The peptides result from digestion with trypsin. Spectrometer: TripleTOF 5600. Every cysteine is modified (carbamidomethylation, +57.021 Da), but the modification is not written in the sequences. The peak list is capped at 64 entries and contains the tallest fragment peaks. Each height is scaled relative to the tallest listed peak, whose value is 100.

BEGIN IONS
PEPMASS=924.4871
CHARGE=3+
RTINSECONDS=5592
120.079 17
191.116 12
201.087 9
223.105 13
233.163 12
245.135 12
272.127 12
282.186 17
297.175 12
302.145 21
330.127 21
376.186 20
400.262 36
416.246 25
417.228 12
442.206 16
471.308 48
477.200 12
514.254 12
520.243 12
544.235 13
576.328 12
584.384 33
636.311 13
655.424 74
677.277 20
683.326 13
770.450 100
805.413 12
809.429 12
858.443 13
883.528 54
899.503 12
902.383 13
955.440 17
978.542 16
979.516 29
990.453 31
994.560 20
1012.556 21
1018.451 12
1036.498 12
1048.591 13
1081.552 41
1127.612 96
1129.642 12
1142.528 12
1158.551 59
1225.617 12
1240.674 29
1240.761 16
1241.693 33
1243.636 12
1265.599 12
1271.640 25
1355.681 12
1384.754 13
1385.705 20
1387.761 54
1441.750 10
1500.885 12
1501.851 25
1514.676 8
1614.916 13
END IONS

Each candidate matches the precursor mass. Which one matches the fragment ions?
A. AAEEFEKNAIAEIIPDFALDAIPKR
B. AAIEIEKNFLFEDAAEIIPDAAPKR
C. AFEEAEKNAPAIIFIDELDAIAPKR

Which one? C, AFEEAEKNAPAIIFIDELDAIAPKR. The b and y ion matches total 6 for A, 3 for B and 15 for C.

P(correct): 0.98
Peak identities:
m/z 770.450: y7
m/z 1127.612: y10
m/z 655.424: y6
m/z 1158.551: b11
m/z 883.528: y8
m/z 1387.761: y12
m/z 471.308: y4
m/z 400.262: y3
m/z 584.384: y5
m/z 990.453: b9
m/z 1240.674: y11
m/z 1271.640: b12
m/z 330.127: internal EEA
m/z 376.186: internal FID
m/z 677.277: b6
m/z 994.560: y9-H2O
m/z 120.079: immonium F
m/z 636.311: b12(2+)
m/z 902.383: b8-NH3
m/z 477.200: b4
m/z 191.116: a2
m/z 1243.636: a12
m/z 201.087: internal EA